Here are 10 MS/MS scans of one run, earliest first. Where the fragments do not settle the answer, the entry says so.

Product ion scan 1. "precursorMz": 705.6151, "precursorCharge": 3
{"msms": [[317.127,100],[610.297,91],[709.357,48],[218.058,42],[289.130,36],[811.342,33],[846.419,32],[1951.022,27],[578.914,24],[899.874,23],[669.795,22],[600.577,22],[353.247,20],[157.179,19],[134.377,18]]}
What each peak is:
- b2, 218.058
- a3, 289.130
- b3, 317.127
- y5, 610.297
- y12^2+, 669.795
- y6, 709.357
- y15-NH3^2+, 811.342
- y7, 846.419
- y16^2+, 899.874
Leading candidate: C[Carbamidomethyl]GVC[Carbamidomethyl]QGDGSSC[Carbamidomethyl]THVTGNYR
Probability: 90%
Observed mass: 2113.823 Da | Residues whose order the peaks leave open: C1-G2, C4-D7, G8-T12, T15-R19

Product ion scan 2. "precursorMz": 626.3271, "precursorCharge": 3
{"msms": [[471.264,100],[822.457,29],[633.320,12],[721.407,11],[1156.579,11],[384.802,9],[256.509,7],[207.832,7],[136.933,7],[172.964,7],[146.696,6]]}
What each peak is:
- y5, 471.264
- y7, 721.407
- y8, 822.457
- b11, 1156.579
Leading candidate: GNNHLGYSLVTHIPAGAR
Probability: 60%
Other candidates: something else (confidence 40%)
Observed mass: 1875.959 Da

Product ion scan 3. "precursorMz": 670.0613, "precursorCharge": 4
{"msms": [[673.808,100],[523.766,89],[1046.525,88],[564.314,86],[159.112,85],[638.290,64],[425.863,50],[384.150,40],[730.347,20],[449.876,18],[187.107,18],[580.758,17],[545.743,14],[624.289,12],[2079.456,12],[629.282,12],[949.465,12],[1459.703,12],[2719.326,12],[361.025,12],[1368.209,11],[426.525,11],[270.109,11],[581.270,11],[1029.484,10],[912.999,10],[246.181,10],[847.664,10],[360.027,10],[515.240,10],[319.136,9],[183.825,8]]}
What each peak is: -
Leading candidate: unassigned
Observed mass: 2676.216 Da

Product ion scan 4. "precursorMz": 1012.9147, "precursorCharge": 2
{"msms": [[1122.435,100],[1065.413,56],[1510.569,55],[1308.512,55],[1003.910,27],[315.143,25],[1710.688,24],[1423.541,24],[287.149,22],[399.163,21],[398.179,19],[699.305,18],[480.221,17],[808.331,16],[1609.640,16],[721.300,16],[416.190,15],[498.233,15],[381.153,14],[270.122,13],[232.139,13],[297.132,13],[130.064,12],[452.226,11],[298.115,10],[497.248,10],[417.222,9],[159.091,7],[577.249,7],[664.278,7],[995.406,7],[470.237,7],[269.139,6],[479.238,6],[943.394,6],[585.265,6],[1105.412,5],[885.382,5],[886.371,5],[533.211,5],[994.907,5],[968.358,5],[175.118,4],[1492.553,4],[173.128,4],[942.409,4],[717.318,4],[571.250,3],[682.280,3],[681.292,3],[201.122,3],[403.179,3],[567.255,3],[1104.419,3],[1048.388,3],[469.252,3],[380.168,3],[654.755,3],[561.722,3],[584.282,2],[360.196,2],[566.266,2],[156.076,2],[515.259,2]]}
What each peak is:
- imm(W), 159.091
- internal TV-CO, 173.128
- y1, 175.118
- internal TV, 201.122
- y2, 232.139
- a2, 287.149
- b2-H2O, 297.132
- b2-NH3, 298.115
- b2, 315.143
- y3, 360.196
- b3-H2O, 398.179
- b3-NH3, 399.163
- internal TVSD, 403.179
- b3, 416.190
- y4, 417.222
- b4-H2O, 497.248
- b4-NH3, 498.233
- b4, 515.259
- y10^2+, 533.211
- y11^2+, 561.722
- y5, 577.249
- b5-H2O, 584.282
- b5-NH3, 585.265
- y12^2+, 654.755
- y6, 664.278
- b6-H2O, 699.305
- b6, 717.318
- y7, 721.300
- y8, 808.331
- b7-H2O, 885.382
- b7-NH3, 886.371
- b8-H2O, 942.409
- b8-NH3, 943.394
- y9, 968.358
- precursor-H2O^2+, 1003.910
- y10-NH3, 1048.388
- y10, 1065.413
- y11-H2O, 1104.419
- y11-NH3, 1105.412
- y11, 1122.435
- y12, 1308.512
- y13, 1423.541
- y14-H2O, 1492.553
- y14, 1510.569
- y15, 1609.640
- y16, 1710.688
Leading candidate: QWTVSDWGPC[Carbamidomethyl]SGSC[Carbamidomethyl]GQGR
Probability: 99%
Observed mass: 2023.815 Da | Residues whose order the peaks leave open: Q1-W2

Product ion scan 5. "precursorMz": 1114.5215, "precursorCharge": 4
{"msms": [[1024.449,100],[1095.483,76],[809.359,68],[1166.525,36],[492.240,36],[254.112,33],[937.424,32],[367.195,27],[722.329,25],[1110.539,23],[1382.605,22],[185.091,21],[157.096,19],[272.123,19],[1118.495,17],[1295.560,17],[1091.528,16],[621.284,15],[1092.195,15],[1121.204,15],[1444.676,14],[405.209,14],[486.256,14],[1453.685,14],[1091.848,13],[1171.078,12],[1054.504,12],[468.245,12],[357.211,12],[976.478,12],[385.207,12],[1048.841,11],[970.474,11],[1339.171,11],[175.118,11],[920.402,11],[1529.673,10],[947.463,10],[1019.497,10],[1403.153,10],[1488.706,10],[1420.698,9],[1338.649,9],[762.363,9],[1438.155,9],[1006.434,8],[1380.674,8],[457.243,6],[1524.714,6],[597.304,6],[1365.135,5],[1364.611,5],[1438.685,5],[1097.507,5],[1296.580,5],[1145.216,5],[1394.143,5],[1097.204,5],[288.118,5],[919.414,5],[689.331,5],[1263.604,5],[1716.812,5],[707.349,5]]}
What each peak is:
- a2, 157.096
- y1, 175.118
- b2, 185.091
- b3-H2O, 254.112
- b3, 272.123
- internal SEA, 288.118
- a4, 357.211
- b4-H2O, 367.195
- b4, 385.207
- y3, 405.209
- internal PPVY, 457.243
- b5-H2O, 468.245
- b5, 486.256
- y4, 492.240
- y5, 621.284
- y6, 722.329
- b7, 762.363
- y7, 809.359
- y8-H2O, 919.414
- y8-NH3, 920.402
- y8, 937.424
- b17-H2O^2+, 976.478
- y9-H2O, 1006.434
- y9, 1024.449
- y10, 1095.483
- b28^3+, 1097.204
- b19^2+, 1110.539
- y20^2+, 1118.495
- y11, 1166.525
- y12, 1295.560
- b23^2+, 1338.649
- y13, 1382.605
- y14, 1529.673
Leading candidate: SPSITFEYTLLQSPHMHHLPPVYYSFSEAASQSTESTER
Probability: 99%
Observed mass: 4454.057 Da | Residues whose order the peaks leave open: S1-P2, F6-E7, Y8-L19, P20-Y23, Y24-S25, T37-E38

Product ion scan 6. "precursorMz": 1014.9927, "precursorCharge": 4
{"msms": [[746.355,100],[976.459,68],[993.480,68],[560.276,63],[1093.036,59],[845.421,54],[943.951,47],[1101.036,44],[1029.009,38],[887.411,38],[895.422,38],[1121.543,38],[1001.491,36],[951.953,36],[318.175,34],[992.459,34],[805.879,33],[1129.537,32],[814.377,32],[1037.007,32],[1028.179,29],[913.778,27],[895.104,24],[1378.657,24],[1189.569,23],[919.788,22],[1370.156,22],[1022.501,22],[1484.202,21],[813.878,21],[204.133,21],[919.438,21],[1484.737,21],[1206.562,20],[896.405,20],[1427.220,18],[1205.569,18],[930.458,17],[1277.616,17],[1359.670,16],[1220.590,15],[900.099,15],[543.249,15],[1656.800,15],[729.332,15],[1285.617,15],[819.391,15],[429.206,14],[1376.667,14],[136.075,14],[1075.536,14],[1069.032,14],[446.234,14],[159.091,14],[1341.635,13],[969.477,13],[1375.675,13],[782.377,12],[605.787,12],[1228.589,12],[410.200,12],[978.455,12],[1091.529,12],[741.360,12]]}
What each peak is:
- imm(Y), 136.075
- imm(W), 159.091
- y2, 204.133
- y3, 318.175
- b6^2+, 410.200
- y4-NH3, 429.206
- y4, 446.234
- y5-NH3, 543.249
- y5, 560.276
- b9^2+, 605.787
- y6-NH3, 729.332
- b12^2+, 741.360
- y6, 746.355
- b13^2+, 805.879
- b6, 819.391
- y7, 845.421
- b14^2+, 887.411
- b24^3+, 913.778
- b15^2+, 943.951
- y8, 992.459
- b16^2+, 993.480
- b27^3+, 1022.501
- b17^2+, 1029.009
- y9, 1091.529
- b18^2+, 1093.036
- b19^2+, 1121.543
- y10, 1205.569
- b21^2+, 1220.590
- b22^2+, 1277.616
- b23^2+, 1341.635
- b24^2+, 1370.156
- y12, 1375.675
Leading candidate: YRRPMDVYETGIEYIVAQGPTNQGLNVM[Oxidation]VWNQNGK
Probability: 99%
Observed mass: 4055.942 Da | Residues whose order the peaks leave open: Y1-D6, V7-E9, T10-I12, P20-T21, G34-K35

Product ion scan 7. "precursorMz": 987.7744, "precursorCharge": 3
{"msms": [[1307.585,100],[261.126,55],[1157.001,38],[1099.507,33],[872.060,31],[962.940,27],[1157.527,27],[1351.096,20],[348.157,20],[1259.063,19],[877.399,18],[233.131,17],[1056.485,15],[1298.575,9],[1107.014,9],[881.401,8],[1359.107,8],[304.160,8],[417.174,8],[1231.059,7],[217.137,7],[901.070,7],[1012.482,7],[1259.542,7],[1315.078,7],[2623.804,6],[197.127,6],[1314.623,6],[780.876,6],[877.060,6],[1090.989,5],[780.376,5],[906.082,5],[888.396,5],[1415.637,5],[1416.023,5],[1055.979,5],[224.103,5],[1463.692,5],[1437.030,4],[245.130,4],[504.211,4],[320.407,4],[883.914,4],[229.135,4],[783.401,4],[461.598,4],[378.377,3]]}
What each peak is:
- b2-CH4SO, 197.127
- a2, 233.131
- b2, 261.126
- y2, 304.160
- b3, 348.157
- internal PGFD, 417.174
- internal PGFDS, 504.211
- y13^2+, 780.376
- y13^2+ isotope, 780.876
- y23^3+, 872.060
- y15^2+, 881.401
- y24^3+, 901.070
- y16^2+, 962.940
- y17^2+, 1012.482
- y18^2+, 1055.979
- y19-NH3^2+, 1090.989
- y19^2+, 1099.507
- y20^2+, 1157.001
- y22^2+, 1259.063
- y23-H2O^2+, 1298.575
- y23^2+, 1307.585
- y24^2+, 1351.096
Leading candidate: M[Oxidation]LSPGFDSSVYSDLC[Carbamidomethyl]EATEAVRPEER
Probability: 90%
Observed mass: 2960.301 Da | Residues whose order the peaks leave open: M1-L2, G5-F6, S12-D13, L14-E24, E25-R26

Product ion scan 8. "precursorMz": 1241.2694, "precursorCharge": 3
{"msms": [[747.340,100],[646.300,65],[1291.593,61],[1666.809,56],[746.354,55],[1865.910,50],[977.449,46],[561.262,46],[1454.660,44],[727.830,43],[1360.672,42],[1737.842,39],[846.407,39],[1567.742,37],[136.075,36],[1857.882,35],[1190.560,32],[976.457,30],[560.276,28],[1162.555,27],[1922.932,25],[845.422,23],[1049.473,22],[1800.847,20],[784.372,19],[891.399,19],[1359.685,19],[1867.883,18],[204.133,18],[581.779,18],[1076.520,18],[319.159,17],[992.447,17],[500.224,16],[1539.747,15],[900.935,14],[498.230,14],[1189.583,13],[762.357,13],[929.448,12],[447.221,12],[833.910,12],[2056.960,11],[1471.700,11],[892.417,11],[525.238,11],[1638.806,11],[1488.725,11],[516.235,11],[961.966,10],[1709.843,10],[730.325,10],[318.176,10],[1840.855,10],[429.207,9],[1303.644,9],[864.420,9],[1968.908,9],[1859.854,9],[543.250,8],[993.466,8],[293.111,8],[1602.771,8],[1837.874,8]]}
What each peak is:
- imm(Y), 136.075
- y2, 204.133
- internal YE, 293.111
- y3, 318.176
- y4-NH3, 429.207
- internal PTNQG, 498.230
- b4, 500.224
- b9-H2O^2+, 516.235
- b9^2+, 525.238
- y5-NH3, 543.250
- y5, 560.276
- b10^2+, 581.779
- b11^2+, 646.300
- b12^2+, 727.830
- y6, 746.354
- b6, 762.357
- b13^2+, 784.372
- b14^2+, 833.910
- y7, 845.422
- b7, 891.399
- b17^2+, 961.966
- y8, 976.457
- b8, 992.447
- b9, 1049.473
- b10, 1162.555
- y10, 1189.583
- b11, 1291.593
- y12, 1359.685
- b12, 1454.660
- b27^2+, 1488.725
- a13, 1539.747
- b13, 1567.742
- a14, 1638.806
- b14, 1666.809
- a15, 1709.843
- b15, 1737.842
- b16, 1865.910
- b17, 1922.932
Leading candidate: RPMDVYETGIEYIVAQGPTNQGLNVMVWNQNGK
Probability: 99%
Observed mass: 3720.786 Da | Residues whose order the peaks leave open: R1-D4, V5-Y6, P18-Q21, G22-L23, N24-V25, N29-Q30, G32-K33

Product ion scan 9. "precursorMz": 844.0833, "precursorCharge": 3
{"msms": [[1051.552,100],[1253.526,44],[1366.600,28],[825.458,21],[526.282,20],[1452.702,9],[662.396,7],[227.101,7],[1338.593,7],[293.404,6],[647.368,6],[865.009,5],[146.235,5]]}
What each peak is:
- internal PE, 227.101
- y8^2+, 526.282
- b5, 647.368
- y5, 662.396
- y6, 825.458
- y8, 1051.552
- b10, 1253.526
- b11, 1366.600
Leading candidate: RVFIMDSC[Carbamidomethyl]DELIPEYLNFIR
Probability: 90%
Observed mass: 2529.228 Da | Residues whose order the peaks leave open: R1-M5, D6-E10, P13-E14, L16-R20

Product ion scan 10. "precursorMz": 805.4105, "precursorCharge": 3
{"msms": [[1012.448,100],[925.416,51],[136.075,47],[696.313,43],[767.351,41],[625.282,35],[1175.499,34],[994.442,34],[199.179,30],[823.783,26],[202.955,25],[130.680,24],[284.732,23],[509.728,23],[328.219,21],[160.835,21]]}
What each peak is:
- imm(Y), 136.075
- a2, 199.179
- b3, 328.219
- y5, 625.282
- y6, 696.313
- y7, 767.351
- y9, 925.416
- y10-H2O, 994.442
- y10, 1012.448
- y11, 1175.499
Leading candidate: LLTASLLIDGELYSGTAADFMGR
Probability: 90%
Observed mass: 2413.210 Da | Residues whose order the peaks leave open: L1-T3, A4-L12, G15-T16, D19-R23

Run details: The sample is from Mus musculus. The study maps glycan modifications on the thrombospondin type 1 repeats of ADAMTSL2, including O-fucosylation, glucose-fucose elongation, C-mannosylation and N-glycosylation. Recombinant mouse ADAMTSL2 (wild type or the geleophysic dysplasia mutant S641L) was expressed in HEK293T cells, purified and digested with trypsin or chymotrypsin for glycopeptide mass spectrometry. Digest: trypsin. Setup: Q Exactive, HCD.